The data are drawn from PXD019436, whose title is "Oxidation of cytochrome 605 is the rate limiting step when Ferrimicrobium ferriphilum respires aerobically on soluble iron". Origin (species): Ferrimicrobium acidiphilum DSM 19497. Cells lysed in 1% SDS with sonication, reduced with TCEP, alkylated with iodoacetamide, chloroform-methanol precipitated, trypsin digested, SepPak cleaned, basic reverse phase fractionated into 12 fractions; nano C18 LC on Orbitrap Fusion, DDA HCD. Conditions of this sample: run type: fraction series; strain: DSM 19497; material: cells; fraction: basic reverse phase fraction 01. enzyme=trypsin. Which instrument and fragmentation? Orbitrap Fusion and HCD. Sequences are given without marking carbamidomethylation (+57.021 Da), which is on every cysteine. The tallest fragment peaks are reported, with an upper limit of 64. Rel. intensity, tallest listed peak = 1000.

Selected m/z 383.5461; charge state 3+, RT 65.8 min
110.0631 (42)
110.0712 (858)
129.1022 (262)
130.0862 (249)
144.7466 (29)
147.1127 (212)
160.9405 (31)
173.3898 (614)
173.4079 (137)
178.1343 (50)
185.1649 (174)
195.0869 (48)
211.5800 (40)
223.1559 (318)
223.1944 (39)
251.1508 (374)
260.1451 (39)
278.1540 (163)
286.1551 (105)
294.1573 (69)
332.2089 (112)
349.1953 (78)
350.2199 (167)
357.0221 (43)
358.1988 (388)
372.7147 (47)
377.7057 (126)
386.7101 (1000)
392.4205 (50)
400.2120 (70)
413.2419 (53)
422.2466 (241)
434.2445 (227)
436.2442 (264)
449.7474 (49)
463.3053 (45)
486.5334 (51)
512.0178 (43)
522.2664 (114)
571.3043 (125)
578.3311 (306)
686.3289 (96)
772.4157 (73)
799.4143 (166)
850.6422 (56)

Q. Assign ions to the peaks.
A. imm H at 110.07; y1-H2O at 129.10; y1-NH3 at 130.09; y1 at 147.11; int HG at 195.09; a2 at 223.16; b2 at 251.15; y2-H2O at 260.15; y2 at 278.15; y5²⁺ at 286.16; int HGV at 294.16; b3-H2O at 332.21; b6-H2O²⁺ at 349.20; b3 at 350.22; b6²⁺ at 358.20; b7-H2O²⁺ at 377.71; b7²⁺ at 386.71; y7²⁺ at 400.21; y4 at 434.24; b8²⁺ at 436.24; y8²⁺ at 449.75; b4 at 463.31; y5 at 571.30; b5 at 578.33; y6 at 686.33; b7 at 772.42; y7 at 799.41

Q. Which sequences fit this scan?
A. HLVLDHGVMK - secure, 99%

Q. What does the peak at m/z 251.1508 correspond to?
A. At m/z 251.1508: b2, corresponding to the first 2 residues (HL), charge 1+.

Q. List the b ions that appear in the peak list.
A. b2, b3, b4, b5, b6, b7 and b8.

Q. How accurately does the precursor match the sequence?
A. Referenced to the computed m/z of 383.5463, the error is -0.6 ppm.